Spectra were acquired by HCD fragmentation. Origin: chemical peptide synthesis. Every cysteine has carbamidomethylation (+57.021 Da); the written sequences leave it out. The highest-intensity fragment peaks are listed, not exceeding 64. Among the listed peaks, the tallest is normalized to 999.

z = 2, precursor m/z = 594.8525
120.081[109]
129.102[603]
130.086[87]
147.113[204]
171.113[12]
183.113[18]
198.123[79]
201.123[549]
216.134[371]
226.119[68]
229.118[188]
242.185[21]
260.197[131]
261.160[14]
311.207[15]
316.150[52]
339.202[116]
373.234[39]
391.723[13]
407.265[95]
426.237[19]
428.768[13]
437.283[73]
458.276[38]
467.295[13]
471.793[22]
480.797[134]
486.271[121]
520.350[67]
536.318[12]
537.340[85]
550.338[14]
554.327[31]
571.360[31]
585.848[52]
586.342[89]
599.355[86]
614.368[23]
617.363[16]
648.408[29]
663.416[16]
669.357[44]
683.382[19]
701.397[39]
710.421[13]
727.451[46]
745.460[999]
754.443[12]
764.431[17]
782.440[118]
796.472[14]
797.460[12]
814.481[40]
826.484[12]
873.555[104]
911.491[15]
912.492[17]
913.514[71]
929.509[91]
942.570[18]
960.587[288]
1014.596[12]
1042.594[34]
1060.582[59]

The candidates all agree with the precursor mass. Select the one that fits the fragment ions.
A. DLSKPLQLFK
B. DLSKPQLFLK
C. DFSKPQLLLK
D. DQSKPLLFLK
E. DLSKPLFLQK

Candidate B. Compare the matched b and y ions: 15 for A, 19 for B, 5 for C, 10 for D and 12 for E.

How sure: near certain, 99%
Fragment annotation: 120.081 -> F immonium | 129.102 -> y1-H2O | 130.086 -> y1-NH3 | 147.113 -> y1 | 198.123 -> internal PQ-CO | 201.123 -> a2 | 216.134 -> internal SK | 226.119 -> internal PQ | 229.118 -> b2 | 242.185 -> y2-H2O | 260.197 -> y2 | 261.160 -> internal LF | 316.150 -> b3 | 339.202 -> internal PQL | 373.234 -> y6++ | 391.723 -> b7++ | 407.265 -> y3 | 426.237 -> b4-H2O | 428.768 -> y7-NH3++ | 437.283 -> y7++ | 467.295 -> internal KPQL | 471.793 -> y8-H2O++ | 480.797 -> y8++ | 486.271 -> internal PQLF | 520.350 -> y4 | 537.340 -> y9++ | 585.848 -> precursor-H2O++ | 586.342 -> precursor-NH3++ | 599.355 -> internal PQLFL | 648.408 -> y5 | 669.357 -> b6 | 745.460 -> y6 | 754.443 -> a7 | 764.431 -> b7-H2O | 782.440 -> b7 | 873.555 -> y7 | 911.491 -> b8-H2O | 912.492 -> b8-H2O iso1 | 929.509 -> b8 | 942.570 -> y8-H2O | 960.587 -> y8 | 1014.596 -> a9 | 1042.594 -> b9